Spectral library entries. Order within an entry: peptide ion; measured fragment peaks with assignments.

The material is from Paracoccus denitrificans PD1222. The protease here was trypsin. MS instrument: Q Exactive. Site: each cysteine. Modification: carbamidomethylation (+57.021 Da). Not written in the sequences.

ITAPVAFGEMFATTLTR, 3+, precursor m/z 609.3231
129.10	11	?
136.08	53	?
142.12	7	?
143.12	12	VA-CO internal
147.11	7	?
159.09	7	?
167.06	8	?
169.13	23	?
171.11	14	VA internal
175.12	52	y1
185.13	8	?
186.09	26	?
187.07	14	GE internal
187.14	7	a2
191.12	7	AF-CO internal
197.09	6	?
197.13	62	b2-H2O
199.18	7	?
215.14	9	b2
219.11	8	AF internal
225.04	13	?
239.10	40	?
251.12	8	?
257.12	28	?
268.17	49	b3-H2O
276.17	8	y2
285.01	9	?
299.06	7	?
339.20	9	APVA internal
355.07	100	?
389.25	9	y3
405.18	9	AFGE internal
415.04	10	?
422.24	11	?
430.28	8	?
446.27	12	?
490.30	35	y4
502.30	8	?
535.32	7	b6-H2O
547.32	22	?
553.33	9	b6
591.35	76	y5
604.34	91	?
615.39	7	?
662.38	82	y6
669.37	8	?
670.37	10	?
686.42	29	?
706.39	12	?
717.42	27	?
768.43	9	?
791.44	9	y7-H2O
809.45	64	y7
868.46	8	b9-H2O
940.50	13	y8
956.55	9	?
957.55	9	?
1126.56	10	y10
1273.62	9	y11
How sure: very strong, 99%

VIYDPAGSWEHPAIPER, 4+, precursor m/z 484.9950
136.08	24	imm. Y
141.10	10	PA-CO internal
143.08	13	?
147.11	4	?
157.13	16	?
159.09	28	imm. W
167.08	3	?
169.10	20	PA internal
175.12	35	y1
185.13	16	?
185.17	48	a2
187.14	19	?
199.11	7	PE-CO internal
201.09	3	?
213.09	3	DP internal
213.16	35	b2
214.12	4	?
221.10	3	?
227.10	7	PE internal
233.17	7	?
242.15	15	?
249.10	9	EH-H2O internal
249.16	4	?
251.10	4	?
267.11	11	EH internal
282.18	8	PAI internal
304.16	3	y2
313.13	3	?
341.70	11	y6(2+)
354.71	14	?
369.22	4	?
375.20	14	?
384.19	11	y3-NH3
392.18	4	IYD internal
401.22	36	y3
410.23	11	y7(2+)
445.24	8	?
446.24	27	?
453.19	4	WEH internal
487.30	8	?
491.25	30	b4
514.30	3	y4
517.27	44	?
527.28	7	?
567.79	7	y9(2+)
569.25	13	?
579.23	7	?
585.34	11	y5
588.31	57	b5
597.24	8	?
630.81	4	y11-H2O(2+)
639.82	19	y11(2+)
640.30	3	?
659.35	48	b6
682.39	100	y6
697.39	13	?
708.40	4	?
714.86	4	y13-H2O(2+)
756.36	8	?
796.45	7	?
815.44	12	?
819.45	18	y7
928.52	3	?
948.49	4	y8
How sure: very strong, 99%

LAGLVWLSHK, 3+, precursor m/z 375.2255
84.04	2	?
84.08	3	imm. K-NH3
86.10	100	imm. L/I
91.06	14	?
92.06	2	?
93.06	10	?
97.16	2	?
110.07	6	imm. H
120.08	3	?
129.07	2	AG internal
129.10	2	y1-H2O
130.07	2	?
130.09	3	y1-NH3
136.08	3	?
143.12	9	GL-CO internal
147.11	6	y1
157.13	13	a2
159.09	13	imm. W
171.11	6	GL internal
175.12	11	?
185.13	7	b2
225.10	8	SH internal
227.22	2	?
242.15	17	b3
284.17	7	y2
287.01	18	?
289.00	22	?
327.24	2	a4
355.23	2	b4
357.07	7	?
359.07	47	?
371.20	10	y3
484.29	8	y4
670.37	15	y5
769.44	10	y6
How sure: very strong, 99%

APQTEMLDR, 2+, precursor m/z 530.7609
74.06	17	imm. T
84.05	22	imm. E-H2O
84.08	27	?
86.10	100	imm. L/I
101.07	29	imm. Q
102.06	12	imm. E
104.05	21	imm. M
110.07	31	?
112.09	12	imm. R-NH3
113.07	6	?
115.09	20	?
120.08	11	?
129.10	31	?
130.09	14	?
136.08	23	?
141.10	21	a2
143.08	5	?
147.11	27	?
157.11	5	y1-H2O
157.13	6	?
158.09	13	y1-NH3
159.08	5	?
169.10	19	b2
171.11	5	?
173.13	11	?
174.06	5	?
175.09	6	?
175.12	64	y1
175.13	5	?
185.16	23	?
187.07	6	?
201.09	13	?
201.12	15	?
205.06	12	?
213.16	6	?
214.09	5	?
226.12	21	?
230.11	6	?
240.10	6	?
255.14	12	?
258.15	11	?
270.11	5	?
272.17	14	?
296.20	5	?
371.20	13	?
387.19	5	?
474.25	28	?
486.23	7	y8-H2O(2+)
486.73	10	y8-NH3(2+)
487.30	11	?
489.28	6	?
495.24	15	y8(2+)
505.26	10	?
534.27	6	y4
587.28	28	?
604.31	12	?
663.31	14	y5
675.34	11	?
746.38	14	?
763.37	4	?
764.37	37	y6
767.37	6	?
875.40	11	y7-NH3
892.42	17	y7
How sure: very strong, 99%

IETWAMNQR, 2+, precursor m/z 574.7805
84.05	9	imm. E-H2O
84.08	11	?
86.10	100	imm. L/I
101.07	7	imm. Q
102.06	8	imm. E
110.07	15	?
112.09	3	imm. R-NH3
120.08	19	?
129.07	7	?
129.10	14	?
130.07	8	?
132.08	5	?
136.08	6	?
143.12	3	?
147.11	6	?
157.13	3	?
158.09	2	y1-NH3
159.09	15	imm. W
171.11	2	?
173.13	2	?
175.12	41	y1
183.08	2	?
185.13	2	?
187.09	4	?
191.12	7	?
197.13	5	?
215.14	42	a2
219.11	6	?
228.13	2	?
229.12	3	?
241.13	5	?
243.11	2	?
243.13	40	b2
254.15	7	?
258.11	2	?
258.16	7	?
260.14	11	TW-CO internal
269.13	5	?
286.15	2	y2-NH3
287.14	8	?
288.13	11	TW internal
303.18	4	y2
344.18	7	b3
359.17	2	TWA internal
381.16	2	?
386.20	4	?
394.68	2	y6-NH3(2+)
401.20	3	?
417.22	8	y3
513.75	3	?
514.25	3	?
531.29	5	?
548.26	19	y4
557.31	11	?
558.29	8	?
619.30	43	y5
726.36	2	?
764.38	2	?
805.38	18	y6
845.43	2	?
862.41	5	?
889.41	4	?
906.42	37	y7
1035.46	9	y8
How sure: very strong, 99%